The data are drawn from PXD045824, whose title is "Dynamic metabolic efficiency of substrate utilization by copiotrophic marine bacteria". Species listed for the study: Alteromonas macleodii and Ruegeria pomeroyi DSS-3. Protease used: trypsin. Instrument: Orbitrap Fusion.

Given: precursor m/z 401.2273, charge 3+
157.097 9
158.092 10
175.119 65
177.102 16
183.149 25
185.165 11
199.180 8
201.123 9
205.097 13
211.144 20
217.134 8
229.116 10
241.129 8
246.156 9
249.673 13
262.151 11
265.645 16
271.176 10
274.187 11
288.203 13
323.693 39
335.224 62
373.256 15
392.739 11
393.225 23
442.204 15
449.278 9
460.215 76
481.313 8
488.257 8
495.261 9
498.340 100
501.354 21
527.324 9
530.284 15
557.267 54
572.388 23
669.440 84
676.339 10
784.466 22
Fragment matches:
175.119  y1 +R
288.203  y2 +I
498.340  y4 +PL
249.673  y4^2
460.215  b4
557.267  b5 +P
158.092  y1-17
271.176  y2-17
481.313  y4-17
241.129  b2-17
442.204  b4-18
183.149  int. PL-28
211.144  int. PL
Best candidate: TRSDPFPLIR
Confidence in the match: confident
Chemical formula: C54H88N16O15
Error: -1.2 ppm
Protein's organism: Ruegeria pomeroyi
Residues whose order the peaks leave open: T1-D4, P7-L8
Likely interfering peptide: FGVIDPAKVVR, 3+, precursor 400.91. Ions: b2 205.097, y2 274.187, y3 373.256, y4 501.354, y5 572.388, y6 669.440, y7 784.466